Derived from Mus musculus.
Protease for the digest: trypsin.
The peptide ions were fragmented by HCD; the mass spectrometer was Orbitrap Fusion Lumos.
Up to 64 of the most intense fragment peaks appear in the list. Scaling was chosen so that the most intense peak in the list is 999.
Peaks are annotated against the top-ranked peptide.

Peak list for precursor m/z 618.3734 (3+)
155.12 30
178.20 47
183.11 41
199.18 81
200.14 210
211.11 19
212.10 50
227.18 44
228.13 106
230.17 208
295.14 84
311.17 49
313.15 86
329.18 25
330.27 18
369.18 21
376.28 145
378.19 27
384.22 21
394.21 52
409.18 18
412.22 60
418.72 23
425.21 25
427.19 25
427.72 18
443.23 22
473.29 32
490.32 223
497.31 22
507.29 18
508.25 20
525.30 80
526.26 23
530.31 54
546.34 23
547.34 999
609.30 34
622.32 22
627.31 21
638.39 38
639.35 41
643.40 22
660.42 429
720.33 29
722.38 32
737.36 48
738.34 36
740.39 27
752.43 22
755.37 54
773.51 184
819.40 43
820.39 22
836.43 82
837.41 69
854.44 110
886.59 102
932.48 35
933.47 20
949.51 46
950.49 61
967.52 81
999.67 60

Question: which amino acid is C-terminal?
That is lysine (K).

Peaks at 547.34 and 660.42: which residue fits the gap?
gap=113.08; residue=leucine or isoleucine (L/I); residue mass=113.08

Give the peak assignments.
376.28 = y(1)+ +K(tmt), 490.32 = y(2)+ +N, 547.34 = y(3)+ +G, 660.42 = y(4)+ +I, 773.51 = y(5)+ +L, 886.59 = y(6)+ +I, 999.67 = y(7)+ +I, 228.13 = b(2)+ +NL, 329.18 = b(3)+ +T, 443.23 = b(4)+ +N, 755.37 = b(7)+ +PNT, 854.44 = b(8)+ +V, 967.52 = b(9)+ +I, 473.29 = y(2)-NH3+, 530.31 = y(3)-NH3+, 643.40 = y(4)-NH3+, 211.11 = b(2)-NH3+, 311.17 = b(3)-H2O+, 425.21 = b(4)-H2O+, 737.36 = b(7)-H2O+, 738.34 = b(7)-NH3+, 836.43 = b(8)-H2O+, 837.41 = b(8)-NH3+, 949.51 = b(9)-H2O+, 950.49 = b(9)-NH3+, 200.14 = a(2)+, 199.18 = int. II-CO, 212.10 = int. NP, 227.18 = int. II, 295.14 = int. TNP-H2O, 313.15 = int. TNP, 412.22 = int. PNTV, 427.19 = int. TNPN, 525.30 = int. PNTVI, 638.39 = int. PNTVII, 230.17 = cleaved tag

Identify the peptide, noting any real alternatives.
NLTNPNTVIILIGNK(tmt) (very high)

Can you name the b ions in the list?
b2, b3, b4, b7, b8 and b9.

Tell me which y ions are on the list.
y1, y2, y3, y4, y5, y6 and y7.

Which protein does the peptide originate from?
Ras-related protein Rab-14 (Rab14, Q91V41), residues 111 to 125.